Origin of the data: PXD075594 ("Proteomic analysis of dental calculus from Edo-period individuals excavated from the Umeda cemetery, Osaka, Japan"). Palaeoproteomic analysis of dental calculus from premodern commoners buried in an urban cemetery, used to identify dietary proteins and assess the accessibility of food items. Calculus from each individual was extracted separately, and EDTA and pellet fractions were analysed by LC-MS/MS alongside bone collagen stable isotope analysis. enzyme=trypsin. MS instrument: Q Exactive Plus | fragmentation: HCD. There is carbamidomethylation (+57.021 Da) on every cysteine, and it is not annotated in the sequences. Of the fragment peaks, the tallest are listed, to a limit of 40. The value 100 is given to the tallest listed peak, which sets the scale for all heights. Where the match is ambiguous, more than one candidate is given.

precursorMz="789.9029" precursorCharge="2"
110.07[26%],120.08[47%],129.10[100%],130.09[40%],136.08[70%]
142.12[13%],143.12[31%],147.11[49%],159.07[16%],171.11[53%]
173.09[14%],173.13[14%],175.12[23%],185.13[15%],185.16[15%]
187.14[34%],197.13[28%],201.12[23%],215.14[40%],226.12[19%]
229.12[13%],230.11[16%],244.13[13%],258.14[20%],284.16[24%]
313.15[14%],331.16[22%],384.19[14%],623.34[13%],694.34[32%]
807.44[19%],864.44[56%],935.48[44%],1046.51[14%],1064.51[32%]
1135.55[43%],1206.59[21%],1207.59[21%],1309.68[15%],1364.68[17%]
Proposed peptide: ITSAAAEAGLGFDEVK
Posterior probability: 0.99
Modified residues: none | Theoretical neutral mass: 1577.7937 Da | Bonds covered: 8 of 15 | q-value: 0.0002 | Observed mass: 1577.791 Da
Peak identities: y1 147.11, y6 694.34, y8 864.44, y9 935.48, y10 1064.51, y11 1135.55, y12 1206.59, y14 1364.68, b2 215.14, y1-H2O 129.10, y1-NH3 130.09, y10-H2O 1046.51, b2-H2O 197.13, b3-H2O 284.16, a2 187.14, internal GL-CO 143.12, internal SA 159.07, internal GL 171.11, internal EV-CO 201.12, internal EV 229.12, internal SAA 230.11, internal TSAA 331.16, imm F 120.08